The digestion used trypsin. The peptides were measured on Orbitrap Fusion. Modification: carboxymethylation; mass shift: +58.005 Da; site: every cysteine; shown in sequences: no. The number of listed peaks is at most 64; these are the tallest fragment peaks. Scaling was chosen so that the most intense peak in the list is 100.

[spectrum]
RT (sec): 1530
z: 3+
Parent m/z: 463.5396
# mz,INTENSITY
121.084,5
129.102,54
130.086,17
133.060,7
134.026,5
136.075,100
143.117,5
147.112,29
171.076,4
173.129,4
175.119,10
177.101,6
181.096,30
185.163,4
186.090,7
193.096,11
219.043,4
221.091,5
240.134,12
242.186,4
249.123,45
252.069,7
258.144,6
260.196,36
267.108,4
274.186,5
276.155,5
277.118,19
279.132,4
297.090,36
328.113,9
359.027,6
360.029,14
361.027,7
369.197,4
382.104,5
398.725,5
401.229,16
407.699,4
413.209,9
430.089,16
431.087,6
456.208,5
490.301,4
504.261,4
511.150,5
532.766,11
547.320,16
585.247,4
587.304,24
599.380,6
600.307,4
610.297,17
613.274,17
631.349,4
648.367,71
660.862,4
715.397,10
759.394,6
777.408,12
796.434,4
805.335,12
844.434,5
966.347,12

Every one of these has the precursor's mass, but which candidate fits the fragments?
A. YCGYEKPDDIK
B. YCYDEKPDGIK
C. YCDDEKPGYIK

The peptide is YCGYEKPDDIK (A). b and y ions matched: 9 for A, 4 for B and 5 for C.

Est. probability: 0.99
Explained peaks: 129.10 y1-H2O, 130.09 y1-NH3, 136.08 Imm-Y, 147.11 y1, 242.19 y2-H2O, 260.20 y2, 297.09 a2, 328.11 internal PDD, 382.10 b3, 456.21 internal KPDD, 504.26 y8++, 511.15 internal CGYE, 532.77 y9++, 587.30 y5, 613.27 y10++, 715.40 y6, 844.43 y7